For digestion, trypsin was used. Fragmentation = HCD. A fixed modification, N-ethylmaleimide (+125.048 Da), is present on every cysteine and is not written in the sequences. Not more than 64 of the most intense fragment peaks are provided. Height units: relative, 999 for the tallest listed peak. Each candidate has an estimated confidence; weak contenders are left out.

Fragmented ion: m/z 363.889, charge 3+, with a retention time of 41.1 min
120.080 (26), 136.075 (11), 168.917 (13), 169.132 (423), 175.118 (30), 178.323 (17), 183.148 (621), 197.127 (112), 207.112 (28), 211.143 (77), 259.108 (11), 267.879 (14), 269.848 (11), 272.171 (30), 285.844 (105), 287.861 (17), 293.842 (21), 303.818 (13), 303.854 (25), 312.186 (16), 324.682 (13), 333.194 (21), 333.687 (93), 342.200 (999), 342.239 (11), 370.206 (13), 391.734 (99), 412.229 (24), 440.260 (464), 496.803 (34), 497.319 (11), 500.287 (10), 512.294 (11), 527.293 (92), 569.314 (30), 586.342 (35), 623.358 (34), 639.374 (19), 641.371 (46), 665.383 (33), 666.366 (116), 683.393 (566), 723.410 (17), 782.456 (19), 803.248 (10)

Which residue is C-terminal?
It is arginine (R).

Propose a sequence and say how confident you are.
PIPVPGTRPR (99%)

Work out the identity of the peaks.
int PV-CO = 169.13; y1 = 175.12; a2 = 183.15; int PV = 197.13; b2 = 211.14; y2 = 272.17; y8^3+ = 293.84; y6-H2O^2+ = 333.19; y6-NH3^2+ = 333.69; y6^2+ = 342.20; y7^2+ = 391.73; int PGTR = 412.23; y8^2+ = 440.26; y9^2+ = 496.80; y4-NH3 = 512.29; y5-NH3 = 569.31; y5 = 586.34; y6-H2O = 665.38; y6-NH3 = 666.37; y6 = 683.39; y7 = 782.46